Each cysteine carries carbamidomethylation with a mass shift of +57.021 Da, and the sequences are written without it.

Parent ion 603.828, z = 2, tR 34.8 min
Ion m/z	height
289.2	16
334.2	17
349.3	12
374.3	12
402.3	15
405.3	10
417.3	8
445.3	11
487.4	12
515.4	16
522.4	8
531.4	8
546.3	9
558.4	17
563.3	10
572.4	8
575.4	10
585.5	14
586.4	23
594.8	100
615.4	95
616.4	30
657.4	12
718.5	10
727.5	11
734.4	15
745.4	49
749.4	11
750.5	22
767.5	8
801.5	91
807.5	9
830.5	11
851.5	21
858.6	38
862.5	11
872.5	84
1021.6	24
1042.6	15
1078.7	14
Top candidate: QGYLETIIGGR, 99%
PTMs: none
Calculated mass: 1205.6404 Da
Bonds covered: 8 of 10
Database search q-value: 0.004
Neutral mass: 1205.641 Da
Peak annotations:
p-H2O(2+)	594.8
y7	745.4
y8	858.6
y6	616.4
y9	1021.6
y3	289.2
y5	515.4
y4	402.3
y10	1078.7
b3	349.3
b4-NH3	445.3
a5	563.3

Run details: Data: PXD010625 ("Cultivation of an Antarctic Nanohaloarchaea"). Experimental condition: run type: fraction series; organism: Candidatus Nanohaloarchaeum antarcticus with Halorubrum lacusprofundi (enrichment co-culture); material: cells (whole cell protein extract); extract: SDS-PAGE gel slice, in-gel trypsin digest; fraction: gel slice 52-95 kDa. The enzyme used for digestion was trypsin. The spectra were recorded on Orbitrap Fusion Lumos. Fragment masses are of low resolution, good to about 0.5 m/z.